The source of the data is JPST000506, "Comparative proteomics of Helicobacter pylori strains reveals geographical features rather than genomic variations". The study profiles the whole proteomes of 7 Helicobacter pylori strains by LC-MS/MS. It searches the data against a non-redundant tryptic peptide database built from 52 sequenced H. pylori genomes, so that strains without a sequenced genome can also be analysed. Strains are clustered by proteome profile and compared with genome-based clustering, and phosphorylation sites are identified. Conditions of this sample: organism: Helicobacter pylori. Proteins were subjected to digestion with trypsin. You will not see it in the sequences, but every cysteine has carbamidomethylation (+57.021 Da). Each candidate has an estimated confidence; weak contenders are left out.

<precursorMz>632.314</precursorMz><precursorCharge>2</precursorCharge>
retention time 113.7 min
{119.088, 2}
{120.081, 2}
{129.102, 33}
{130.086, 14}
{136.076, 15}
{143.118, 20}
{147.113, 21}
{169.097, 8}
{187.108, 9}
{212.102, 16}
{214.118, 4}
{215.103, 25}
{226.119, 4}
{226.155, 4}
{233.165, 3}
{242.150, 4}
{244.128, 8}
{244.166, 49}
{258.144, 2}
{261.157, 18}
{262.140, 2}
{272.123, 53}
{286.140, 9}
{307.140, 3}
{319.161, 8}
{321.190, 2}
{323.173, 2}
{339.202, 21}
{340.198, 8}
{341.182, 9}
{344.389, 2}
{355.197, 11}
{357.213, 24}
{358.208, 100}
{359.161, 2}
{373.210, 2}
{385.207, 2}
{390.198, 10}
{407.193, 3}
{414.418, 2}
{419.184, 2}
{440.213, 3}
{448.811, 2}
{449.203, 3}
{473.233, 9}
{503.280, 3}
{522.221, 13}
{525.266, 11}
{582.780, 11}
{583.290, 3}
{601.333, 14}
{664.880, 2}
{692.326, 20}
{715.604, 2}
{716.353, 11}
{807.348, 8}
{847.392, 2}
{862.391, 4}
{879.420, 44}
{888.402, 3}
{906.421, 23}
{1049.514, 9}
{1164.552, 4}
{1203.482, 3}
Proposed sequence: VDGIYDKDPNK
ID confidence: 99%
Mods: none
Formula: C55H86N14O20
Calculated mass: 1262.6143 Da
Intensity explained: 70%
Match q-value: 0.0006
Protein: Uridylate kinase (pyrH, P56106)
Location: 166-176
Species: Helicobacter pylori
Stretches of unproven order: none
Explained peaks:
y3 358.208
b3 272.123
y7 879.420
y1-H2O 129.102
b2 215.103
a4 357.213
b8 906.421
y1 147.113
y2 261.157
internal-PN 212.102
Imm-Y 136.076
y5 601.333
y1-NH3 130.086
internal-YDKD 522.221
y9++ 525.266
y6 716.353
y10++ 582.780
y3-NH3 341.182
internal-DGI 286.140
a2 187.108
y4 473.233
a3 244.128
y3-H2O 340.198
y7-NH3 862.391
y10 1164.552
b8-H2O 888.402
y7++ 440.213
internal-DGIY 449.203
internal-YDK 407.193
b4 385.207